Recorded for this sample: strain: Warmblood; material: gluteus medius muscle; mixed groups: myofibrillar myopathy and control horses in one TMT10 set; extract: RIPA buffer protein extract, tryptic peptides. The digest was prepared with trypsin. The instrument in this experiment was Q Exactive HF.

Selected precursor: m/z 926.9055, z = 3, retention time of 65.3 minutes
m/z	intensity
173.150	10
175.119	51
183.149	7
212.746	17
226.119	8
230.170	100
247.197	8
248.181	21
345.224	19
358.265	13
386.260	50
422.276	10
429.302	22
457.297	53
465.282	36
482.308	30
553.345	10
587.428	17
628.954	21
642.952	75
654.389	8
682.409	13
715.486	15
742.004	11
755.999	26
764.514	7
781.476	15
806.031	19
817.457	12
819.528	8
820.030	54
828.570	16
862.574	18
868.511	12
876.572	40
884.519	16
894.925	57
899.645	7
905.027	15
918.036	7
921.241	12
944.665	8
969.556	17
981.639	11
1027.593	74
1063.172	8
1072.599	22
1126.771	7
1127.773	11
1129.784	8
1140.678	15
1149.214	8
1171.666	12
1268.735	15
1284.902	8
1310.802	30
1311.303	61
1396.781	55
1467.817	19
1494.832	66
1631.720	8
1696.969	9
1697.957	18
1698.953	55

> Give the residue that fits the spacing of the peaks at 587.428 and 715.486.
The residue mass of glutamine (Q) is 128.059, which matches the gap of 128.058.

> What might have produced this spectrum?
  [TMT6plex]-K[TMT6plex]QLVK[TMT6plex]PEQLPIYTAPPLR, 99%

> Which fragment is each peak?
| m/z | ion |
|---|---|
| 175.119 | y1 |
| 230.170 | cleaved tag |
| 465.282 | y4-NH3 |
| 482.308 | y4 |
| 553.345 | y5 |
| 587.428 | b1 |
| 642.952 | b5 2+ |
| 654.389 | y6 |
| 715.486 | b2 |
| 755.999 | b7 2+ |
| 817.457 | y7 |
| 820.030 | b8 2+ |
| 828.570 | b3 |
| 876.572 | b9 2+ |
| 918.036 | y14-NH3 2+ |
| 921.241 | prec-NH3 3+ |
| 981.639 | b11 2+ |
| 1027.593 | y9 |
| 1063.172 | b12 2+ |
| 1140.678 | y10 |
| 1149.214 | b14 2+ |
| 1268.735 | y11 |
| 1284.902 | b5 |
| 1494.832 | y13 |

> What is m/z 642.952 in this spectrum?
Ion b5 2+ is the peak at m/z 642.952: the first 5 residues (KQLVK), charge 2+.

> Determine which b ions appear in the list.
b1, b2, b3, b5, b7, b8, b9, b11, b12 and b14.

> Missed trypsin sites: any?
The missed-cleavage count is 1, with no cut after K1.

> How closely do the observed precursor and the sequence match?
Calculated m/z 926.9119 implies an error of -6.9 ppm.